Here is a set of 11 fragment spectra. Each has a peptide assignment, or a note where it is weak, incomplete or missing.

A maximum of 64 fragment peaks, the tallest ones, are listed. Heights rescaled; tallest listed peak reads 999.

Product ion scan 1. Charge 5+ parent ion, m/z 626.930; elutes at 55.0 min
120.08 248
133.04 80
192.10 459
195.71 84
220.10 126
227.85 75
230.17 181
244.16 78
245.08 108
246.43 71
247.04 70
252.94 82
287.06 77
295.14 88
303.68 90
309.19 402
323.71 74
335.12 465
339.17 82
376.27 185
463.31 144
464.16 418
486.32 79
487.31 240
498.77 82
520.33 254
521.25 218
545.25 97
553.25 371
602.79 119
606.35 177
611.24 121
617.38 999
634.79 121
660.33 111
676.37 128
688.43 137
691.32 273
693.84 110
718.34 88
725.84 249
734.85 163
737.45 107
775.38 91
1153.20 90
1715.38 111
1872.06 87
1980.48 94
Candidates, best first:
  (tmt)-RM(ox)PC(cam)AEDYLSVVLNQLC(cam)VLHE(-h2o)K(tmt), probability 30%
  (tmt)-RMP(ox)C(cam)AEDYLSVVLNQLC(cam)VLHE(-h2o)K(tmt), probability 10%
The doubt is over which residue is modified.
Peak annotations (first sequence): imm C(cam) (133.04), intact tag (230.17), y(2)(2+) (244.16), y(3)-H2O(2+) (303.68), y(1) (376.27), y(2) (487.31), y(6)(2+) (498.77), b(7)(2+) (553.25), y(3)-H2O (606.35), b(8)(2+) (634.79), y(9)(2+) (676.37), b(9)(2+) (691.32), b(10)-H2O(2+) (725.84), b(10)(2+) (734.85), y(4) (737.45), b(11)-H2O(2+) (775.38)

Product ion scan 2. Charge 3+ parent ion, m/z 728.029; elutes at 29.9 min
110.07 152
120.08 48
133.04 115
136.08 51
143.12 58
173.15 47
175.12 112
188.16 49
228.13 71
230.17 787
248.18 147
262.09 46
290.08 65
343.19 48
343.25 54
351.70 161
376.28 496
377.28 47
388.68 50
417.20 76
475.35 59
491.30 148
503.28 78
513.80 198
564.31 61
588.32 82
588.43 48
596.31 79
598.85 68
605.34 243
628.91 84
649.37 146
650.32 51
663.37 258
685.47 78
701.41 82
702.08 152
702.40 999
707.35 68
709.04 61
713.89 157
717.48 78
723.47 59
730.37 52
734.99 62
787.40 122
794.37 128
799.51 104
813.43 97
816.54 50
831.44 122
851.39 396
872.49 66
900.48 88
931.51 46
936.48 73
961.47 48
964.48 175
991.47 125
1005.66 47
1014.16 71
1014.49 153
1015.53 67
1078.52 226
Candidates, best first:
  (tmt)-LC(cam)M(ox)GSGLNLC(cam)EPNN(deam)K(tmt), probability 99%
Modifications: a TMT 6/10/11-plex tag on the N-terminus, carbamidomethylation on C2, oxidation on M3, carbamidomethylation on C10, deamidation on N14 and a TMT 6/10/11-plex tag on K15
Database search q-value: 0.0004
From protein: Serotransferrin (TF, P02787)
Residues: 516-530
Species: Homo sapiens
Peak annotations: imm C(cam) (133.04), internal-LN (228.13), intact tag (230.17), internal-C(cam)E-CO (262.09), internal-C(cam)E (290.08), y(4)-NH3(2+) (343.19), y(4)(2+) (351.70), y(1) (376.28), y(2) (491.30), b(2) (503.28), y(3)-NH3 (588.32), y(3) (605.34), b(3) (650.32), y(4) (702.40), b(4) (707.35), b(5)-CH4SO (730.37), b(6)-CH4SO (787.40), b(5) (794.37), y(5)-H2O (813.43), y(5) (831.44), b(6) (851.39), b(7)-CH4SO (900.48), a(7) (936.48), b(7) (964.48), y(6) (991.47), b(8) (1078.52)

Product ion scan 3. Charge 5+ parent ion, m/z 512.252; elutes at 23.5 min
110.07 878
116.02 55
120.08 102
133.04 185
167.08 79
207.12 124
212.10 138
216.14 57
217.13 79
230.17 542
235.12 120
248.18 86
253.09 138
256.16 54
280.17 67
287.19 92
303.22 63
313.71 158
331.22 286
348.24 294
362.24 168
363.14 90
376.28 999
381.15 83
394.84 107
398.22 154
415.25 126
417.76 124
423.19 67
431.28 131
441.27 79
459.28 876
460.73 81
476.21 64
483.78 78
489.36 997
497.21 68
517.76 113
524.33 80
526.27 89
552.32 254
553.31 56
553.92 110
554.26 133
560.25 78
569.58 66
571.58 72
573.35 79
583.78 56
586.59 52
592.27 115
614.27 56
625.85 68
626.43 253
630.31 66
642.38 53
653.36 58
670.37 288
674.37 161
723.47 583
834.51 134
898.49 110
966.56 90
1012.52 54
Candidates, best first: no peptide assigned

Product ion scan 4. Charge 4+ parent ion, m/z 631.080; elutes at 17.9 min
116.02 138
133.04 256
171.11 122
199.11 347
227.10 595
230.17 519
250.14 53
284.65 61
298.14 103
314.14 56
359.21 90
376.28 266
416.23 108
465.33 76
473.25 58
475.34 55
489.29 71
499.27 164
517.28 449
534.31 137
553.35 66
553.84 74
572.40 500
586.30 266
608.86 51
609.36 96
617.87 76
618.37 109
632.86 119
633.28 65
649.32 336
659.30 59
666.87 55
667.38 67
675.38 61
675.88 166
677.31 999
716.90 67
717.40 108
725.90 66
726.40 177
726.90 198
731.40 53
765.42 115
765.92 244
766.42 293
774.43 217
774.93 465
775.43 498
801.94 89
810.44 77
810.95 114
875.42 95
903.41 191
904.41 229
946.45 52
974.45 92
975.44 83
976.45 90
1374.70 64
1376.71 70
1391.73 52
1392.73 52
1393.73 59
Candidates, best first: not identified

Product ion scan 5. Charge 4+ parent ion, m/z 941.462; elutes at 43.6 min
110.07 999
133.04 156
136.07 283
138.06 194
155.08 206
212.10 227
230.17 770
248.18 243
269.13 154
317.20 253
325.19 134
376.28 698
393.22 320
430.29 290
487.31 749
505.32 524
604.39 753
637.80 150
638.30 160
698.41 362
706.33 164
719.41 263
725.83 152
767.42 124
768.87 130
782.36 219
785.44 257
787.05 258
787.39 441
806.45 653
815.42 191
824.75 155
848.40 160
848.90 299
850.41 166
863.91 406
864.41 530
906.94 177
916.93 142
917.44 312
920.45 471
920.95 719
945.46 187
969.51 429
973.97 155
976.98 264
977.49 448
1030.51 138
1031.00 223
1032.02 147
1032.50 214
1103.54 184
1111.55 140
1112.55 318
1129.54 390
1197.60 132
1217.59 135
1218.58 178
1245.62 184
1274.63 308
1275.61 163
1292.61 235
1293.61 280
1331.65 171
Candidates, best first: no confident match

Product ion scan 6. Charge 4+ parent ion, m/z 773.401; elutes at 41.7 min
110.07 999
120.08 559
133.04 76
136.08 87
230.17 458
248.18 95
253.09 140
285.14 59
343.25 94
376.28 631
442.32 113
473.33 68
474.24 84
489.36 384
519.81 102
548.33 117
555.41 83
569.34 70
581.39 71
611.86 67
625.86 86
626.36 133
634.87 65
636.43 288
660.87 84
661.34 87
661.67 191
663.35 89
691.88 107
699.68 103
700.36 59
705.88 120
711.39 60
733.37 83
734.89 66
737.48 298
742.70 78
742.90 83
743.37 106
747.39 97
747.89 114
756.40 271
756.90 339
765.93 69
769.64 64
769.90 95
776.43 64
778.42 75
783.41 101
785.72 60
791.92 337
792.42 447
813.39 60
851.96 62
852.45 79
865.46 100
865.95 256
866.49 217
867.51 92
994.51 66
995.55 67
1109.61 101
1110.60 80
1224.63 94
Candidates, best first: not identified

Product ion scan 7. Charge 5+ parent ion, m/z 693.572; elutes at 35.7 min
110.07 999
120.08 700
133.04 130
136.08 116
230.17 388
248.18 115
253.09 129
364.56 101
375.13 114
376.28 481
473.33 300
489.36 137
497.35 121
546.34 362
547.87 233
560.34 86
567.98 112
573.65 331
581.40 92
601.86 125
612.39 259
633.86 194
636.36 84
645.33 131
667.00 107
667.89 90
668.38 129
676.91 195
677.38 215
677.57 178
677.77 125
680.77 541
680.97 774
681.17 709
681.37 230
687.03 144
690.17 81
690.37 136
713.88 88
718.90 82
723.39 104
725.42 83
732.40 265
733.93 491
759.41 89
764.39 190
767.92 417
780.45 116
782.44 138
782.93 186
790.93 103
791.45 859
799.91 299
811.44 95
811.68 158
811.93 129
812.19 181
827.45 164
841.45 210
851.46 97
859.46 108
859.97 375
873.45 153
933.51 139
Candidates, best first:
  (tmt)-LVRPE(-h2o)VDVM(ox)C(cam)TAFHDNEETFLK(tmt)K(tmt), probability 45%
  (tmt)-LVRPEVD(-h2o)VM(ox)C(cam)TAFHDNEETFLK(tmt)K(tmt), probability 40%
The doubt is over which residue is modified.
From protein: Albumin (ALB, P02768)
Residues: 139-161
Species: Homo sapiens
Peak annotations (first sequence): imm H (110.07), imm F (120.08), imm C(cam) (133.04), intact tag (230.17), internal-HD (253.09), y(1) (376.28), y(4)(2+) (497.35), y(5)(2+) (547.87), b(8)(2+) (560.34), y(10)(3+) (573.65), b(3)-NH3 (581.40), y(6)(2+) (612.39), b(9)(2+) (633.86), y(7)(2+) (676.91), precursor-CH4SO(5+) (680.77), precursor-CH4SO(5+) 13C (680.97), precursor-CH4SO(5+) 13C2 (681.17), precursor-CH4SO(5+) 13C3 (681.37), precursor-NH3(5+) (690.17), precursor-NH3(5+) 13C (690.37), y(8)-NH3(2+) (725.42), y(8)(2+) (733.93), b(11)(2+) (764.39), y(9)-H2O(2+) (782.44), y(9)-NH3(2+) (782.93), y(9)(2+) (791.45), b(12)(2+) (799.91), y(10)-NH3(2+) (851.46), y(10)(2+) (859.97), b(13)(2+) (873.45), y(11)(2+) (933.51)

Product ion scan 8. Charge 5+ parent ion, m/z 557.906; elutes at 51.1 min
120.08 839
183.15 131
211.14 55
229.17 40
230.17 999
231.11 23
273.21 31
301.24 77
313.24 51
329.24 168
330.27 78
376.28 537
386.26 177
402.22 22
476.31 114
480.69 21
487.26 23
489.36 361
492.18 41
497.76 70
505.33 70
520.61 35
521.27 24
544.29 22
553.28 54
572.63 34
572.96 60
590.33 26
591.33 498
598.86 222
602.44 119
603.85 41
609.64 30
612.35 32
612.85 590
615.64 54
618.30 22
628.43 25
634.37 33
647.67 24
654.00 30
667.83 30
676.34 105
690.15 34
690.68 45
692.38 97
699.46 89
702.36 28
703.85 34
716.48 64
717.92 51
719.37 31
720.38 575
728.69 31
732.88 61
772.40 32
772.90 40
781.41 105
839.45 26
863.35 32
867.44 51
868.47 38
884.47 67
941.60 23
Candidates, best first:
  (tmt)-VFDEFK(tmt)PLVEEPQNLIK(tmt) plus an iron(III) ion in place of three protons (+52.911 Da), site not determined, probability 90%
From protein: Albumin (ALB, P02768)
Residues: 397-413
Species: Homo sapiens
Peak annotations: imm F (120.08), internal-PL-CO (183.15), internal-PL (211.14), intact tag (230.17), a(1) (301.24), b(1) (329.24), y(1) (376.28), b(2) (476.31), y(2) (489.36), internal-FK(tmt) (505.33), b(3) (591.33), y(3) (602.44), b(6)-H2O(2+) (603.85), b(6)(2+) (612.85), y(8)-NH3(2+) (618.30), internal-EFK(tmt) (634.37), y(9)-NH3(2+) (667.83), y(9)(2+) (676.34), a(4) (692.38), y(4)-NH3 (699.46), b(4)-H2O (702.36), y(4) (716.48), b(8)(2+) (717.92), b(4) (720.38), y(10)(2+) (732.88), y(11)-H2O(2+) (772.40), y(11)-NH3(2+) (772.90), y(11)(2+) (781.41), a(5) (839.45), b(5) (867.44), y(6) (941.60)

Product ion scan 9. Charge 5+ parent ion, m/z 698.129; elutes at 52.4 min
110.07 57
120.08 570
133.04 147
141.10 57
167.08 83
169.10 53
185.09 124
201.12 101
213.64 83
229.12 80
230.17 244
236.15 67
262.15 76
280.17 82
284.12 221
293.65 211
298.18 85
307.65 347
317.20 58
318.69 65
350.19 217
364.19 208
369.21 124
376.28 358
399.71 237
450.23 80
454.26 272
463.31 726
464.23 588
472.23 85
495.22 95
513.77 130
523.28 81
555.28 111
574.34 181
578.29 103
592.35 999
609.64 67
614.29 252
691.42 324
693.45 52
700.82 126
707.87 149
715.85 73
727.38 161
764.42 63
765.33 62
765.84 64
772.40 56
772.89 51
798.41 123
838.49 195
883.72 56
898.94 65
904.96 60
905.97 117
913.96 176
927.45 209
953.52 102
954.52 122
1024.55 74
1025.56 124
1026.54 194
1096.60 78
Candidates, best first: unknown

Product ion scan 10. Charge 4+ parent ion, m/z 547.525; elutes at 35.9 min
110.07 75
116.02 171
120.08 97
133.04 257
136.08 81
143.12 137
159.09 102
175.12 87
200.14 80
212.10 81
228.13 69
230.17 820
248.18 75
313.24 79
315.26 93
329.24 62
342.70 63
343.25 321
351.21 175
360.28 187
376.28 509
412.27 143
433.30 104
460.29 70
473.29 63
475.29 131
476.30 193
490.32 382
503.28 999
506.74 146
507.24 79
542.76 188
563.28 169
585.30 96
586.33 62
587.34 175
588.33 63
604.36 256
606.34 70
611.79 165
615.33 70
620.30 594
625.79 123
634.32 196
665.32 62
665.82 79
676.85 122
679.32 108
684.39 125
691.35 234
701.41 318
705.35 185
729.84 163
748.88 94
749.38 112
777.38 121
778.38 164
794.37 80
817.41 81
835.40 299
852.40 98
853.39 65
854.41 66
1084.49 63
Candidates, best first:
  (tmt)-LC(cam)MGSGLNLC(cam)EPNNK(tmt) with a sodium ion in place of a proton (+21.982 Da) (unlocalised), probability 90%
From protein: Serotransferrin (TF, P02787)
Residues: 516-530
Species: Homo sapiens
Peak annotations: imm C(cam) (133.04), internal-LN-CO (200.14), internal-PN (212.10), internal-LN (228.13), intact tag (230.17), a(1) (315.26), y(4)-NH3(2+) (342.70), b(1) (343.25), y(4)(2+) (351.21), y(1) (376.28), y(2)-NH3 (473.29), a(2) (475.29), y(2) (490.32), b(2) (503.28), y(6)(2+) (506.74), y(7)(2+) (563.28), y(3)-NH3 (587.34), y(3) (604.36), a(3) (606.34), y(8)-NH3(2+) (611.79), y(8)(2+) (620.30), b(3) (634.32), y(9)(2+) (676.85), y(4)-NH3 (684.39), b(4) (691.35), y(4) (701.41), y(10)(2+) (705.35), y(11)(2+) (748.88), y(11)(2+) 13C (749.38), y(12)(2+) (777.38), b(5) (778.38), b(6)-H2O (817.41), b(6) (835.40)

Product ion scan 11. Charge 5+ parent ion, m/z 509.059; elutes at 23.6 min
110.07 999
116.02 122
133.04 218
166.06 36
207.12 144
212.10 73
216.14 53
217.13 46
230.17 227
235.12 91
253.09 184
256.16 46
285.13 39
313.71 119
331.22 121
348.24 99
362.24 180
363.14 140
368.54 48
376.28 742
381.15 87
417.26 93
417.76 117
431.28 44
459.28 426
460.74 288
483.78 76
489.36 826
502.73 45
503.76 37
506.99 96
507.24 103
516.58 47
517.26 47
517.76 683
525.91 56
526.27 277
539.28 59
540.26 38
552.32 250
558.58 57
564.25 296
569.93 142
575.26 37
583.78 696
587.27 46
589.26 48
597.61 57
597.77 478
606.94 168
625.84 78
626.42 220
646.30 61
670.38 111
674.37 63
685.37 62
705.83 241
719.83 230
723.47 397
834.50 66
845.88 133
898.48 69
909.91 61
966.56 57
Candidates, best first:
  (tmt)-TQPNLDNC(cam)PFHDQPHLK(tmt) and a sodium ion in place of a proton (+21.982 Da), position not fixed by the fragments, probability 90%
From protein: Cystatin-C (CST3, P01034)
Residues: 102-118
Species: Homo sapiens
Peak annotations: imm H (110.07), imm C(cam) (133.04), internal-PH-CO (207.12), internal-PN (212.10), intact tag (230.17), internal-PH (235.12), internal-HD (253.09), internal-FH (285.13), y(3)(2+) (313.71), b(1) (331.22), y(4)(2+) (362.24), y(7)(3+) (368.54), y(1) (376.28), internal-HDQ (381.15), y(5)-NH3(2+) (417.76), a(2) (431.28), b(2) (459.28), y(6)(2+) (483.78), y(2) (489.36), y(7)(2+) (552.32), y(8)(2+) (625.84), y(3) (626.42), b(4) (670.38), y(9)(2+) (674.37), y(4) (723.47), y(5)-NH3 (834.50), b(12)(2+) (845.88), b(13)(2+) (909.91), y(6) (966.56)

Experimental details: Species of origin: Homo sapiens. The sample: material: vitreous humor. The proteins underwent trypsin digestion. Precursors were fragmented using HCD; instrument: Orbitrap Exploris 480.